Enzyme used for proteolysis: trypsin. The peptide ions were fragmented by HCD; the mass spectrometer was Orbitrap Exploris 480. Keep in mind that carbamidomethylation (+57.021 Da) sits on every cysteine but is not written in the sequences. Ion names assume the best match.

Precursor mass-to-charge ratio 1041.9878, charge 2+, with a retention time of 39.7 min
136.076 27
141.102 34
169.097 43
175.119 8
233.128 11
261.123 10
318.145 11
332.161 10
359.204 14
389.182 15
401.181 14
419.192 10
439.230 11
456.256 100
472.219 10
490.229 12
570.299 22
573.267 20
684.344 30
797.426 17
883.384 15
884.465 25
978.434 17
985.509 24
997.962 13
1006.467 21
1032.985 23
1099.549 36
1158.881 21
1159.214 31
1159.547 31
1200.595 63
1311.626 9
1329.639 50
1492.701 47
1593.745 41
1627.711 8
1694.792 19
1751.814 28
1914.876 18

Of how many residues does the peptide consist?
Length: 19 residues.

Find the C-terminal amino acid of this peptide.
Arginine (R)

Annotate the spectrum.
175.12 (y1), 359.20 (y3), 456.26 (y4), 570.30 (y5), 684.34 (y6), 797.43 (y7), 884.47 (y8), 985.51 (y9), 1099.55 (y10), 1200.60 (y11), 1329.64 (y12), 1492.70 (y13), 1593.75 (y14), 1694.79 (y15), 1751.81 (y16), 1914.88 (y17), 1006.47 (y18 2+), 169.10 (b2), 332.16 (b3), 389.18 (b4), 490.23 (b5), 883.38 (b8), 1627.71 (b15), 439.23 (y4-NH3), 1311.63 (y12-H2O), 997.96 (y18-NH3 2+), 472.22 (b5-H2O), 573.27 (b6-H2O), 141.10 (a2), 1032.99 (precursor-H2O 2+), 233.13 (internal-PY-CO), 261.12 (internal-PY), 318.15 (internal-PYG), 419.19 (internal-PYGT), 136.08 (imm. Y)

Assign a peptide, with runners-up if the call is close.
{"APYGTTYETNTSINNPPSR": "99%"}

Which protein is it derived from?
Oleosin (LOC100301903, I1JUP4, Glycine max), residues 20 to 38.